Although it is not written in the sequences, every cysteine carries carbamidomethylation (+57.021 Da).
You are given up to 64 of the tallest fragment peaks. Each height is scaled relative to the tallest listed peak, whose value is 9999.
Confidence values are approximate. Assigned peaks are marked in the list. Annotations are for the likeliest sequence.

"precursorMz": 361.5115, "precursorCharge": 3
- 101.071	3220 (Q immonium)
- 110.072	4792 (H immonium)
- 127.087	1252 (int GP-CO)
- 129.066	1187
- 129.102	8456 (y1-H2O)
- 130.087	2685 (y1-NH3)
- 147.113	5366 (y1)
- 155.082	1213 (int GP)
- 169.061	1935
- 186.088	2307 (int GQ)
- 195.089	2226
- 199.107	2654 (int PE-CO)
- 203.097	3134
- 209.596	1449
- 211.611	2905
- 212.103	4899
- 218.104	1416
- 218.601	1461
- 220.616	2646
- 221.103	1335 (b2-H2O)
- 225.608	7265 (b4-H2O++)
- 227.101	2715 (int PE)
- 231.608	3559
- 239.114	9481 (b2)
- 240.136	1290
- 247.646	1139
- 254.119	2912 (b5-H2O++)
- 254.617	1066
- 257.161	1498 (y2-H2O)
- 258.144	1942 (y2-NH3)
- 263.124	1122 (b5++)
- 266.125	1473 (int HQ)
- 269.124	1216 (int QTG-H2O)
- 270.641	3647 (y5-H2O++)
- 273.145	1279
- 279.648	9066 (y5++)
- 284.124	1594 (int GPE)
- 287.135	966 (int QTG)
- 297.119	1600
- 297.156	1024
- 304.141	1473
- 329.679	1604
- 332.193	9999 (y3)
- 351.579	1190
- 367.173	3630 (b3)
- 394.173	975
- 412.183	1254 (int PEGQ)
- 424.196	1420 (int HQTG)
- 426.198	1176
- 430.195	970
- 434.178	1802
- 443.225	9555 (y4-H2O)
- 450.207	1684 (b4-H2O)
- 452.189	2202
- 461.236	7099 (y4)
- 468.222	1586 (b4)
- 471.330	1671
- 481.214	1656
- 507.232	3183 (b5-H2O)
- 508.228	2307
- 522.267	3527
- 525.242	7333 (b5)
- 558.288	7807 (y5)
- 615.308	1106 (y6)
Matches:
1. THQTGPEGQK, 99%
Formula: C44H71N15O17 | Calculated mass: 1081.5152 Da | Share of listed intensity explained: 71% | Bond coverage: 7 of 9 | From protein: Succinate--CoA ligase [ADP-forming] subunit beta (sucC, Q2T0U7) | Taxon: Burkholderia thailandensis | Order not shown by the fragments: T1-H2, G8-Q9

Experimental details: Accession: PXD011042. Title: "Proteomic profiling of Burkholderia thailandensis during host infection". The study's record names Homo sapiens and Burkholderia thailandensis. Sample details: extract: total lysate (input); fraction: gel band 9. The proteins were cleaved with trypsin. The experiment used Q Exactive as its mass spectrometer.